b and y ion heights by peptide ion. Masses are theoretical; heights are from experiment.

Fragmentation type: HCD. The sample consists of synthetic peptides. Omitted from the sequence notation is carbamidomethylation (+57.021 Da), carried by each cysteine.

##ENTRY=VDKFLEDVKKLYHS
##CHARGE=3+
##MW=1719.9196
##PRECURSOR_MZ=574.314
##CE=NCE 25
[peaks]
1) 437.7609=1.00 <y7++>
2) 689.8719=0.58 <y11++>
3) 753.9194=0.31 <y12++>
4) 847.4196=0.27 <b7>
5) 811.4329=0.26 <y13++>
6) 616.3377=0.22 <y10++>
7) 215.1026=0.14 <b2>
8) 495.2744=0.12 <y8++>
9) 647.3511=0.12 <y5>
10) 388.2267=0.08 <y6++>
11) 243.1088=0.08 <y2>
12) 559.7957=0.08 <y9++>
13) 490.2660=0.07 <b4>
14) 343.1976=0.06 <b3>
15) 106.0499=0.05 <y1>
16) 732.3926=0.04 <b6>
17) 519.2562=0.04 <y4>
18) 601.8426=0.04 <b10++>
19) 406.1721=0.04 <y3>
20) 324.1792=0.04 <y5++>
21) 808.4457=0.04 <b13++>
22) 603.3501=0.03 <b5>
23) 775.4461=0.03 <y6>
24) 739.9163=0.03 <b12++>
25) 658.3846=0.03 <b11++>
26) 946.4880=0.03 <b8>
27) 989.5414=0.01 <y8>
28) 874.5145=0.01 <y7>

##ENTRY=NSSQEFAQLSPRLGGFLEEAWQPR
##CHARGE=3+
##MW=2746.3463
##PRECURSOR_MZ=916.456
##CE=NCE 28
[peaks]
1) 916.9681=1.00 <b17++>
2) 871.9523=0.69 <y15++>
3) 828.4363=0.45 <y14++>
4) 1101.5764=0.45 <y19++>
5) 1166.0977=0.41 <y20++>
6) 992.5236=0.41 <y17++>
7) 1028.0421=0.37 <y18++>
8) 928.4943=0.34 <y16++>
9) 202.0822=0.25 <b2>
10) 1230.1270=0.24 <y21++>
11) 1273.6429=0.21 <y22++>
12) 546.2155=0.14 <b5>
13) 786.3893=0.07 <y6>
14) 915.4319=0.07 <y7>
15) 272.1717=0.07 <y2>
16) 400.2303=0.06 <y3>

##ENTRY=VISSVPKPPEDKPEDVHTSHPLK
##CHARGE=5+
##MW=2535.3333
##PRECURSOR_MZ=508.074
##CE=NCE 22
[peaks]
1) 581.7962=1.00 <y10++>
2) 684.3568=0.15 <y18+++>
3) 213.1598=0.15 <b2>
4) 459.7614=0.14 <y8++>
5) 609.3075=0.08 <y16+++>
6) 501.5914=0.04 <y13+++>
7) 630.3226=0.03 <y11++>
8) 717.3795=0.03 <y19+++>
9) 913.4576=0.03 <y16++>
10) 746.3902=0.02 <y20+++>
11) 147.1128=0.02 <y1>
12) 727.3709=0.02 <b20+++>
13) 775.4009=0.01 <y21+++>
14) 682.3882=0.01 <y6>
15) 300.1918=0.01 <b3>
16) 357.2496=0.01 <y3>
17) 576.9565=0.01 <y15+++>
18) 463.2491=0.01 <y12+++>
19) 410.2272=0.01 <y7++>
20) 652.0058=0.01 <y17+++>
21) 694.3701=0.01 <y12++>
22) 581.3406=0.01 <y5>
23) 420.5508=0.01 <y11+++>
24) 387.2238=0.01 <b4>
25) 573.3051=0.01 <b16+++>
26) 341.6978=0.01 <y6++>
27) 540.2823=0.01 <b15+++>
28) 486.2922=0.01 <b5>

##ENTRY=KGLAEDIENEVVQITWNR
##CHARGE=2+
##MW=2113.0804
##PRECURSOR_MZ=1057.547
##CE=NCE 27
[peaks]
1) 576.2889=1.00 <y4>
2) 817.4315=0.70 <y6>
3) 614.3144=0.69 <b6>
4) 916.4999=0.58 <y7>
5) 689.3729=0.42 <y5>
6) 1015.5684=0.40 <y8>
7) 727.3985=0.40 <b7>
8) 475.2412=0.35 <y3>
9) 499.2875=0.34 <b5>
10) 1258.6538=0.33 <y10>
11) 856.4411=0.33 <b8>
12) 370.2449=0.32 <b4>
13) 1099.5266=0.24 <b10>
14) 1198.5950=0.23 <b11>
15) 289.1619=0.20 <y2>
16) 1387.6964=0.20 <y11>
17) 175.1190=0.19 <y1>
18) 1297.6635=0.19 <b12>
19) 299.2078=0.18 <b3>
20) 1144.6110=0.18 <y9>
21) 993.5000=0.10 <y17++>
22) 970.4840=0.09 <b9>
23) 970.4916=0.09 <b17++>
24) 1500.7805=0.06 <y12>
25) 820.4305=0.04 <b15++>
26) 1425.7220=0.04 <b13>
27) 186.1237=0.03 <b2>

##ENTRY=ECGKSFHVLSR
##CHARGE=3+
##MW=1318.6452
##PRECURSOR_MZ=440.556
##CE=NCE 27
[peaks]
1) 474.3035=1.00 <y4>
2) 375.2350=0.96 <y3>
3) 515.7933=0.80 <y9++>
4) 423.2350=0.34 <y7++>
5) 306.1848=0.33 <y5++>
6) 595.8086=0.20 <y10++>
7) 262.1510=0.16 <y2>
8) 611.3624=0.15 <y5>
9) 845.4628=0.11 <y7>
10) 175.1190=0.09 <y1>
11) 487.2825=0.08 <y8++>
12) 290.0805=0.07 <b2>
13) 379.7190=0.05 <y6++>
14) 758.4308=0.05 <y6>
15) 423.6818=0.04 <b7++>
16) 237.6554=0.03 <y4++>
17) 473.2160=0.02 <b8++>
18) 709.2974=0.01 <b6>
19) 573.2740=0.01 <b10++>
20) 562.2290=0.01 <b5>
21) 347.1020=0.01 <b3>
22) 529.7581=0.01 <b9++>

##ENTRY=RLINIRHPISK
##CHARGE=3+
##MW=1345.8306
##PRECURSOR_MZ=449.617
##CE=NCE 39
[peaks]
1) 383.7560=1.00 <b6++>
2) 452.2854=0.80 <b7++>
3) 234.1448=0.58 <y2>
4) 147.1128=0.49 <y1>
5) 766.5046=0.37 <b6>
6) 500.8118=0.31 <b8++>
7) 497.3195=0.24 <b4>
8) 610.4035=0.21 <b5>
9) 444.2816=0.17 <y4>
10) 557.3538=0.13 <b9++>
11) 270.1924=0.09 <b2>
12) 383.2765=0.07 <b3>
13) 600.8698=0.05 <b10++>
14) 347.2289=0.05 <y3>

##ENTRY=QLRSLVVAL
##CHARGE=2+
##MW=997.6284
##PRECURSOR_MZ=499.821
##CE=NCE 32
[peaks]
1) 697.4355=1.00 <b6>
2) 796.5040=0.74 <b7>
3) 203.1390=0.38 <y2>
4) 132.1019=0.35 <y1>
5) 867.5411=0.30 <b8>
6) 598.3671=0.20 <b5>
7) 349.2214=0.08 <b6++>
8) 299.6872=0.03 <b5++>
9) 398.7556=0.02 <b7++>
10) 302.2074=0.02 <y3>
11) 398.2510=0.02 <b3>
12) 757.4930=0.02 <y7>
13) 485.2831=0.01 <b4>
14) 242.1499=0.01 <b2>